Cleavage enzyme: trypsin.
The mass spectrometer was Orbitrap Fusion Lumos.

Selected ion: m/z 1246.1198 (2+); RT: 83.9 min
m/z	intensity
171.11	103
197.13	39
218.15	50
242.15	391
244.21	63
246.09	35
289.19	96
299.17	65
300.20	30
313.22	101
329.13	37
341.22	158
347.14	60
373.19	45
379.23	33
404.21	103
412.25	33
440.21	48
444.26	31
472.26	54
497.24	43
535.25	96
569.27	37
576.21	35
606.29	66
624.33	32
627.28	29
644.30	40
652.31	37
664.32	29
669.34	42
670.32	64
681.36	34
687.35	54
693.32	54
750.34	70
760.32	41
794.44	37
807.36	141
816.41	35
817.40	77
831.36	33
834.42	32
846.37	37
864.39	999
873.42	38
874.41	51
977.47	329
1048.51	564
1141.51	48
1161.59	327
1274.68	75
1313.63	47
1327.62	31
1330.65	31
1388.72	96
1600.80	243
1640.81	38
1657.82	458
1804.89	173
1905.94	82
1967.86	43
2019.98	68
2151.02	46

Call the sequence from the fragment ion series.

The precursor is at m/z 1246.1198, its charge is 2+, and its neutral mass is 2490.225 Da.

y ions read from the C-terminal end; the starting point is water plus a proton (19.018):
y2 218.15: +199.13 = a gap that fits A + K (order open)
y3 289.19: +71.04 = A
y4 404.21: +115.02 = D
y5 535.25: +131.04 = M
y6 606.29: +71.04 = A
y7 693.32: +87.03 = S
y8 750.34: +57.02 = G
y9 807.36: +57.02 = G
y10 864.39: +57.03 = G
y11 977.47: +113.08 = L/I
y12 1048.51: +71.04 = A
y13 1161.59: +113.08 = L/I
y14 1274.68: +113.09 = L/I
y15 1388.72: +114.04 = N
y17 1600.80: +212.08 = a gap that fits D + P (order open)
y18 1657.82: +57.02 = G
y19 1804.89: +147.07 = F
y20 1905.94: +101.05 = T
y21 2019.98: +114.04 = N
y22 2151.02: +131.04 = M
Whole peptide (MH+) minus the last y ion: 340.21 = an unassigned stretch

Series: b; read from: N-terminus; start: a proton (1.007):
b2 171.11: +170.10 = a gap that fits A + V, or G + L/I (order open)
b3 242.15: +71.04 = A
b4 341.22: +99.07 = V
b5 472.26: +131.04 = M
b7 687.35: +215.09 = a gap that fits N + T, or Q + S (order open)
b8 834.42: +147.07 = F
b ion 1330.65: +496.23 = an unassigned stretch

From these steps alone: {170.10}AVMNTFG{212.08}NLLALGGGSAMDA{199.13}. L stands for leucine or isoleucine, which have the same mass.

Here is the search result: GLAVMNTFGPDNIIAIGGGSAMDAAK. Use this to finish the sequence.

170.10: GL, 170.106 by calculation
212.08: PD, 212.080 by calculation
199.13: AK, 199.132 by calculation
Its calculated mass is 2490.225 Da, and the precursor gives 2490.225.

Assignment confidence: 99%
Fragment annotation: b2 (171.11), y2 (218.15), b3 (242.15), internal MN (246.09), y3 (289.19), a4 (313.22), internal MNT-18 (329.13), b4 (341.22), internal MNT (347.14), y4 (404.21), internal PDNI (440.21), a5 (444.26), b5 (472.26), y5 (535.25), b6-17 (569.27), y6 (606.29), internal PDNIIA (624.33), b7-18 (669.34), b7-17 (670.32), b7 (687.35), y7 (693.32), y8 (750.34), y9 (807.36), b8-18 (816.41), b8-17 (817.40), b8 (834.42), y10-18 (846.37), y10 (864.39), b9-18 (873.42), b9-17 (874.41), y11 (977.47), y12 (1048.51), y13 (1161.59), y14 (1274.68), b13-17 (1313.63), b13 (1330.65), y15 (1388.72), y17 (1600.80), y18 (1657.82), y19 (1804.89), y20 (1905.94), y21 (2019.98), y22 (2151.02)
Another precursor seems to contribute: QAVIIGYFSDASVSAGQNSDATYK (2+), giving b3 (299.17), b4 (412.25), y11 (1141.51), y13 (1327.62), y19 (1967.86)